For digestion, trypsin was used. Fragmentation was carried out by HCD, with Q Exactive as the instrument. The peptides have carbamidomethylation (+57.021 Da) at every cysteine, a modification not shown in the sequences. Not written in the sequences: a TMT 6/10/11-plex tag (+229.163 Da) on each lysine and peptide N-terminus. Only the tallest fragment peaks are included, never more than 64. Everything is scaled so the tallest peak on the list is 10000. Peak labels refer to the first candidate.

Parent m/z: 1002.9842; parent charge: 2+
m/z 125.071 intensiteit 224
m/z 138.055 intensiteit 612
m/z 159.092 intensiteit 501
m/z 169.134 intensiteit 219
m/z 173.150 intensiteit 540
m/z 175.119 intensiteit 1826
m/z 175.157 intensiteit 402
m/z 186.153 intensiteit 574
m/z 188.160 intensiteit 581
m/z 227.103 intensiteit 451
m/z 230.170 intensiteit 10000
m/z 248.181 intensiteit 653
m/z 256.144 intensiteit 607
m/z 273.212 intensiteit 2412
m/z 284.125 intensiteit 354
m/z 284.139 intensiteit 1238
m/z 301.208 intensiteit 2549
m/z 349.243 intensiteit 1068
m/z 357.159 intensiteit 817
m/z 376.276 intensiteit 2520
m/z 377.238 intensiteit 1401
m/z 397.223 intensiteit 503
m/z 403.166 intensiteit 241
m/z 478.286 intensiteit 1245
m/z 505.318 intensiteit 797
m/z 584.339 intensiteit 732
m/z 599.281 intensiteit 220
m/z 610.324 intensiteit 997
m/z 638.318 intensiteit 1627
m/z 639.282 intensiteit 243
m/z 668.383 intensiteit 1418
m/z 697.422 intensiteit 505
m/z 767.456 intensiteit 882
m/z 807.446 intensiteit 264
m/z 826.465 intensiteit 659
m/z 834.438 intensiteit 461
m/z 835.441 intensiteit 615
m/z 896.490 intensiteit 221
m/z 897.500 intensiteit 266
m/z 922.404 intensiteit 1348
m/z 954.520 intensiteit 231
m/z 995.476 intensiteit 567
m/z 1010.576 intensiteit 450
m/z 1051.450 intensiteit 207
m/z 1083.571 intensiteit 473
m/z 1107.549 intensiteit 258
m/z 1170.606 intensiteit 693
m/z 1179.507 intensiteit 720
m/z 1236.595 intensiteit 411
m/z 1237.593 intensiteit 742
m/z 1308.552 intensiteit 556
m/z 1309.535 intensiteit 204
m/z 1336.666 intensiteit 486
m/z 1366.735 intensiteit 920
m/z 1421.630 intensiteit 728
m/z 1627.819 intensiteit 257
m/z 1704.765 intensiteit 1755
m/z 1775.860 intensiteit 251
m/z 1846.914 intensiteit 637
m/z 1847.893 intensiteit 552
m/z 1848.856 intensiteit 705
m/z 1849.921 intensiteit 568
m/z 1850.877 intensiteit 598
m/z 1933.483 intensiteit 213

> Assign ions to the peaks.
mz,ion
230.170,cleaved tag
301.208,b1
273.212,a1
175.119,y1
1704.765,y13
922.404,y7
584.339,b3
1421.630,y11
1179.507,y9
826.465,b5
1308.552,y10
697.422,b4
397.223,internal PWI
159.092,Imm-W
1083.571,b7
284.125,internal EGP
639.282,y4
954.520,b6
1051.450,y8

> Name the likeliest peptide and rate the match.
{"APWIEQEGPEYWDR": 0.99}

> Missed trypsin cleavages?
Count: 0.

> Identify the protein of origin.
HLA class I histocompatibility antigen, B alpha chain (HLA-B, P01889), residues 73 to 86.

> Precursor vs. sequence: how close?
Expected m/z 1002.9863; deviation -2.1 ppm.

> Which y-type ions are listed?
y1, y4, y7, y8, y9, y10, y11 and y13.